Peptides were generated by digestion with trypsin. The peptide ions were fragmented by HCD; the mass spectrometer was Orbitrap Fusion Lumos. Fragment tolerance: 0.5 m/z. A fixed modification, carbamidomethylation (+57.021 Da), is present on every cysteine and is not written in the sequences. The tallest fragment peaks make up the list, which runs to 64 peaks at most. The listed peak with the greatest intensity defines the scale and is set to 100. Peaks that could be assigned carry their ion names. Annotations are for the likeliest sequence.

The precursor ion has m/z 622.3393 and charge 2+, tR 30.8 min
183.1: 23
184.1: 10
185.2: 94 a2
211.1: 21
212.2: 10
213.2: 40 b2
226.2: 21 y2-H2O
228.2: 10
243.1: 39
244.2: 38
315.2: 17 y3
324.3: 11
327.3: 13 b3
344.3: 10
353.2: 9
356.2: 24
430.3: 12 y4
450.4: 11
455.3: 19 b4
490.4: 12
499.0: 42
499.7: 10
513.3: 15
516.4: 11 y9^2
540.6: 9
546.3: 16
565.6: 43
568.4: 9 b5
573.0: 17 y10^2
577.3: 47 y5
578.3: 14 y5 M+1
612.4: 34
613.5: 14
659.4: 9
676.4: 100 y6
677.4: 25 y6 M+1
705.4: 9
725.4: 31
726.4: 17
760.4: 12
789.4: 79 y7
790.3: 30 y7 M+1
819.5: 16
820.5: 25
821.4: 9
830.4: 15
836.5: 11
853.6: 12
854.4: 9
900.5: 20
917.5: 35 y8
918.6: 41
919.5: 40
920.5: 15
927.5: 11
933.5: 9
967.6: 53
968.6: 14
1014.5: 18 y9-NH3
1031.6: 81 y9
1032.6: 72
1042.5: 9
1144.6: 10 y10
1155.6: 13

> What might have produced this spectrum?
- VLNQLVM[+15.9949]DAPK, 0.99

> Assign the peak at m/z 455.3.
That peak, m/z 455.3, is b4: the first 4 residues (VLNQ), charge 1+.

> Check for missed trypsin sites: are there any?
None.

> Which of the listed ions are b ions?
b2, b3, b4 and b5.

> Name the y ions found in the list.
y3, y4, y5, y6, y7, y8, y9 and y10.